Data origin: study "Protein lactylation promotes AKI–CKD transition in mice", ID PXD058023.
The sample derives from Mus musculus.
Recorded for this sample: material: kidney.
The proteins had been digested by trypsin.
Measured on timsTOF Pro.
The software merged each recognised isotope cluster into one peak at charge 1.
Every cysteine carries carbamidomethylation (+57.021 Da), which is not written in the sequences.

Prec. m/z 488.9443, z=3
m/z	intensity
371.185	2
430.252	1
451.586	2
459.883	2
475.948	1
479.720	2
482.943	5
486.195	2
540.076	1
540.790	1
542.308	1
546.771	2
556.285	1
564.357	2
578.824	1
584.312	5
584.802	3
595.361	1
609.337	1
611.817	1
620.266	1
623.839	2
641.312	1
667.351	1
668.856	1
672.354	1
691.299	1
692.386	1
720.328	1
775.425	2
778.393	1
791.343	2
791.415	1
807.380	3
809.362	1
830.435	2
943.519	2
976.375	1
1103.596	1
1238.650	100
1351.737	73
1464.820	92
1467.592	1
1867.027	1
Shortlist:
1. LLASHLK[hydroxyisobutyryl]STHSGK - 45%
2. LLASHLKSTHSGK[hydroxyisobutyryl] - 40%
3. something else - 15%
Same sequence; the site is what is uncertain.
From protein: Adenine phosphoribosyltransferase (Aprt, P08030)
Organism: Mus musculus
Neutral mass: 1463.811 Da
Marked peaks, taking the likeliest candidate:
mz,ion
482.943,prec-H2O+++
540.790,y9++
578.824,b10-H2O++
584.312,y10++
830.435,y7+
943.519,y8+
1238.650,y11+
1351.737,y12+
1464.820,prec+